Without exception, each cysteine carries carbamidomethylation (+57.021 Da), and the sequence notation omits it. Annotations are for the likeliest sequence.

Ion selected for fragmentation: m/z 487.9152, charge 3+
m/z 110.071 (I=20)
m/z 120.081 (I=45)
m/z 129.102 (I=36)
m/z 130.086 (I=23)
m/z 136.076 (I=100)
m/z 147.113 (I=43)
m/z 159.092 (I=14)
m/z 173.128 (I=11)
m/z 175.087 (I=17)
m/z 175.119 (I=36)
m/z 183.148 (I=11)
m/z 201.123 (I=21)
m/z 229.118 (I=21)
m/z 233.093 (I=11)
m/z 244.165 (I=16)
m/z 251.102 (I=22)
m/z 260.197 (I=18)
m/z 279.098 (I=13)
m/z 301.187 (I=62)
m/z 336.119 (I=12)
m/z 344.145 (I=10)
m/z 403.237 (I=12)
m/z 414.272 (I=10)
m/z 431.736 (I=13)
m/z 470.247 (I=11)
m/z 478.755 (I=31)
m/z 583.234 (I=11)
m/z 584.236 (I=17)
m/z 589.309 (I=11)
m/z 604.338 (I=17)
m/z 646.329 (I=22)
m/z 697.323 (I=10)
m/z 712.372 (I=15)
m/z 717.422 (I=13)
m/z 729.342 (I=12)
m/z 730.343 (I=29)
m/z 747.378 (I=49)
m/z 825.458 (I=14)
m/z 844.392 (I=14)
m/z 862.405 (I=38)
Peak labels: 110.071 imm(H), 136.076 imm(Y), 175.119 y1, 470.247 y4, 712.372 y6, 825.458 y7
Proposed peptides:
- GTDYSILEIHTGR	90%
Modifications: none; Molecular formula: C63H100N18O22; Explained intensity: 21%; Bond coverage: 4 of 12; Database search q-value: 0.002; From protein: FAT atypical cadherin 1 (Fat1, A0A1L1SQU7); Protein positions: 3898-3910; Taxon: Mus musculus; Measured neutral mass: 1460.724 Da

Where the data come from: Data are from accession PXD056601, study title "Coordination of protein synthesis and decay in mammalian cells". In terms of species, the sample is from Mus musculus. Enzyme: trypsin. Spectra from Orbitrap Exploris 480, fragmentation method HCD.